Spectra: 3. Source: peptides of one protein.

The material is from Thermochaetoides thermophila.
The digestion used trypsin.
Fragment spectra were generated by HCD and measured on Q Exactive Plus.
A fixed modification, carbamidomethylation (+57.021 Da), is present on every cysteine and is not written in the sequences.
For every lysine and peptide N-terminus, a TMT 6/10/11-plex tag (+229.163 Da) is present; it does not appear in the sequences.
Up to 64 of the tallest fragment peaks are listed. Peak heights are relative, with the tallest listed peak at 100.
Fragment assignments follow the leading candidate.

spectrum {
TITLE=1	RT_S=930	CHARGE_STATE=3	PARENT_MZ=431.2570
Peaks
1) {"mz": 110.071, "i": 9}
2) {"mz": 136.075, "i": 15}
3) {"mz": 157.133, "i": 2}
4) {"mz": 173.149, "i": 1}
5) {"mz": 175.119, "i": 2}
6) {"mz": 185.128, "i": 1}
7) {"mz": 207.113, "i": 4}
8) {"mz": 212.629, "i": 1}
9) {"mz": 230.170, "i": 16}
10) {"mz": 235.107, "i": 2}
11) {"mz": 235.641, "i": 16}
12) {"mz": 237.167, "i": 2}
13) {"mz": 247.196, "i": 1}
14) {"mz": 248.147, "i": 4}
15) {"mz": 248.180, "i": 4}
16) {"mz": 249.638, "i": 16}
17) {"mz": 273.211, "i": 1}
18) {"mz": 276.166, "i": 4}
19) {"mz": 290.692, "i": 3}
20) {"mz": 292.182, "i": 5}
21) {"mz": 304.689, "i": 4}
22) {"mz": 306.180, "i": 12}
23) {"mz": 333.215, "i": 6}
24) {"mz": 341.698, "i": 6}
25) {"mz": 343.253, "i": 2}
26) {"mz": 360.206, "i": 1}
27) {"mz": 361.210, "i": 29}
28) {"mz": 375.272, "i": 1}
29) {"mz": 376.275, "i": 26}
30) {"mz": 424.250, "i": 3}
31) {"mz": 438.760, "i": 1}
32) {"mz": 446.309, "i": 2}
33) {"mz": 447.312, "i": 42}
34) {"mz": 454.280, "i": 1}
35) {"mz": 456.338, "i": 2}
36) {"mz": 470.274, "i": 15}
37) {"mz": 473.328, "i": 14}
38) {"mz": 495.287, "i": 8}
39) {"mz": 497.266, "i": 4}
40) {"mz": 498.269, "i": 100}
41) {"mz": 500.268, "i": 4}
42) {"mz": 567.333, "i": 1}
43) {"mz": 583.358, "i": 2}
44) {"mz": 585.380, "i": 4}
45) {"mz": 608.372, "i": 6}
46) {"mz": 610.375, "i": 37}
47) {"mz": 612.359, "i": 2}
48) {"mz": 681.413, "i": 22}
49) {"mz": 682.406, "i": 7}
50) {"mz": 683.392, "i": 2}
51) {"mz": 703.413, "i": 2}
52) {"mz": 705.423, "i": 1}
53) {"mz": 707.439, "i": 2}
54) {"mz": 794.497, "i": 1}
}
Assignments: 376.275 is y1, 447.312 is y2, 610.375 is y3, 681.413 is y4, 794.497 is y5, 361.210 is b1, 498.269 is b2, 249.638 is b2^2, 306.180 is b3^2, 341.698 is b4^2, 333.215 is a1, 470.274 is a2, 583.358 is a3, 157.133 is internal LA-CO, 185.128 is internal LA, 207.113 is internal AY-CO, 235.107 is internal AY, 110.071 is Imm-H, 136.075 is Imm-Y, 230.170 is cleaved tag
Rank 1: MHLAYAK (confidence 99%)

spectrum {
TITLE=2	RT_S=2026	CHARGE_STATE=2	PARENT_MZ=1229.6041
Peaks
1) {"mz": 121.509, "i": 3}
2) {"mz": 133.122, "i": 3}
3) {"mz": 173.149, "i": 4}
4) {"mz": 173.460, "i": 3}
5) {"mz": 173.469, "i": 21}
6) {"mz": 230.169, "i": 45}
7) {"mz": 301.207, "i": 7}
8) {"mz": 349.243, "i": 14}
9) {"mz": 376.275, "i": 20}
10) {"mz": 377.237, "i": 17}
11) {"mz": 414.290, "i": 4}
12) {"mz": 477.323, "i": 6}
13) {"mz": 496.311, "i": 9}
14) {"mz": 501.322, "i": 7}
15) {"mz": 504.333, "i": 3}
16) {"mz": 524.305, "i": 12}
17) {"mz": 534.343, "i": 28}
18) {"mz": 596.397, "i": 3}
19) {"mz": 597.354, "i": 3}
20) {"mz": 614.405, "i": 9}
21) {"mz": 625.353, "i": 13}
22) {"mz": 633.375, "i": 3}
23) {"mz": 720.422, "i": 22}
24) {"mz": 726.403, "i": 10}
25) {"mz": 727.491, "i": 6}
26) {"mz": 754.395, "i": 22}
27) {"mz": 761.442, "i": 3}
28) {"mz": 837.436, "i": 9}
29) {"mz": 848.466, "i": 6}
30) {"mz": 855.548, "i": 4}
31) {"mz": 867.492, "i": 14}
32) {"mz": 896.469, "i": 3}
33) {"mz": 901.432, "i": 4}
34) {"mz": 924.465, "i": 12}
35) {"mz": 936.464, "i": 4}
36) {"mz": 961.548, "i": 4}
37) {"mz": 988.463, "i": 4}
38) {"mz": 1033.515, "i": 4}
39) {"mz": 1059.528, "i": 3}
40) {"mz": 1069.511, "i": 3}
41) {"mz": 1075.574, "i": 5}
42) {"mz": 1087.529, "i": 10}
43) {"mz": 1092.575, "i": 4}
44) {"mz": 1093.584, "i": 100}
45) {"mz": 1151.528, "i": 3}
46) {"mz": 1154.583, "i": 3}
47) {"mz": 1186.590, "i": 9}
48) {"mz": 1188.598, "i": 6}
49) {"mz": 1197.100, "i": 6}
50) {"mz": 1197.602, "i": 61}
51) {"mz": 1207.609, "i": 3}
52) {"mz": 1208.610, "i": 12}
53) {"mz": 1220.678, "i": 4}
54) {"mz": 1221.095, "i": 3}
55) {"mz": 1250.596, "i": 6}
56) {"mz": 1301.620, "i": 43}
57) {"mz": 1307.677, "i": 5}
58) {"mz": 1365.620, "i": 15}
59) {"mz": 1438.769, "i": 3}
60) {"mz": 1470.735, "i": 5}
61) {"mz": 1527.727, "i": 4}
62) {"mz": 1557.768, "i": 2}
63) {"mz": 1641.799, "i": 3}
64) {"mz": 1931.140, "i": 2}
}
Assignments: 376.275 is y1, 477.323 is y2, 534.343 is y3, 720.422 is y4, 867.492 is y5, 1093.584 is y7, 1208.610 is y8, 1307.677 is y9, 1470.735 is y10, 1557.768 is y11, 377.237 is b1, 524.305 is b2, 625.353 is b3, 754.395 is b4, 901.432 is b5, 988.463 is b6, 1151.528 is b7, 1250.596 is b8, 1365.620 is b9, 1075.574 is y7-H2O, 837.436 is b5-CH4SO, 924.465 is b6-CH4SO, 1087.529 is b7-CH4SO, 1186.590 is b8-CH4SO, 1301.620 is b9-CH4SO, 349.243 is a1, 496.311 is a2, 597.354 is a3, 726.403 is a4, 1197.602 is parent-CH4SO^2, 1221.095 is parent-NH3^2, 230.169 is cleaved tag
Rank 1: FFTEM[Oxidation]SYVDPEFWGTK (confidence 99%)
Probable co-eluting peptide: AISLIQYSNYLISQEQK, 2+, precursor 1228.69. Ions: 414.290 is b2, 501.322 is b3, 504.333 is y2, 614.405 is b4, 633.375 is y3, 727.491 is b5, 848.466 is y5, 855.548 is b6, 961.548 is y6, 1438.769 is y10

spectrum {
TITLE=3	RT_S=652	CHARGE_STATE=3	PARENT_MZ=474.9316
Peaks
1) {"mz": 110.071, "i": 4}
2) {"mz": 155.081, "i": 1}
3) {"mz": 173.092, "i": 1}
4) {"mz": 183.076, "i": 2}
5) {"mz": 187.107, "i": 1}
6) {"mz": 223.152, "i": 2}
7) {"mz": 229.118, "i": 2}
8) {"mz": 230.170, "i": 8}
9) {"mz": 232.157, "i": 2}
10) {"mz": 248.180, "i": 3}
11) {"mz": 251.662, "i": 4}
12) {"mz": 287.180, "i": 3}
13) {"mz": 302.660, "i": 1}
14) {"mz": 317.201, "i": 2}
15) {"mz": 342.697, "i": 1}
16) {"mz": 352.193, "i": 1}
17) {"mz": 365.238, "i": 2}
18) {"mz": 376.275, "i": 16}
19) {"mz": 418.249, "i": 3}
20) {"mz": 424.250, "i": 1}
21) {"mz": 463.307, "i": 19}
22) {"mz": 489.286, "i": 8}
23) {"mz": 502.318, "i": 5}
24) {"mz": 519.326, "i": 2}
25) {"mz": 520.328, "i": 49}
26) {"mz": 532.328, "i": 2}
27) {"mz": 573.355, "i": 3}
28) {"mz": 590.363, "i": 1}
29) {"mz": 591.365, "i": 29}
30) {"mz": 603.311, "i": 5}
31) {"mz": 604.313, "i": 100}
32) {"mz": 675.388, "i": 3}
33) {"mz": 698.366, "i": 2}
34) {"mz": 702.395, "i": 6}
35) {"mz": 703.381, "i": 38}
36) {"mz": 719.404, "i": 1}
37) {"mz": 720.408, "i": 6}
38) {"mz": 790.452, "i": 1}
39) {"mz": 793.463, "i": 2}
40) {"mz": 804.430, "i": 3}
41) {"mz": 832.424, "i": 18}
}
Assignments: 376.275 is y1, 463.307 is y2, 232.157 is y2^2, 520.328 is y3, 591.365 is y4, 720.408 is y5, 317.201 is b1, 418.249 is b2, 489.286 is b3, 604.313 is b4, 703.381 is b5, 832.424 is b6, 223.152 is y2-H2O^2, 502.318 is y3-H2O, 251.662 is y3-H2O^2, 573.355 is y4-H2O, 287.180 is y4-H2O^2, 702.395 is y5-H2O, 352.193 is y5-NH3^2, 675.388 is a5, 804.430 is a6, 155.081 is internal TA-H2O, 173.092 is internal TA, 229.118 is internal VE, 230.170 is cleaved tag
Rank 1: STADVEAGSK (confidence 99%)

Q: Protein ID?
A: Dipeptidyl peptidase 3 (CTHT_0009590, G0S0D1, Chaetomium thermophilum).

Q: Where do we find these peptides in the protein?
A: MHLAYAK (276-282), STADVEAGSK (632-641), FFTEMSYVDPEFWGTK (642-657).

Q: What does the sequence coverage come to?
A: Of 717 residues, they cover 33 (5%).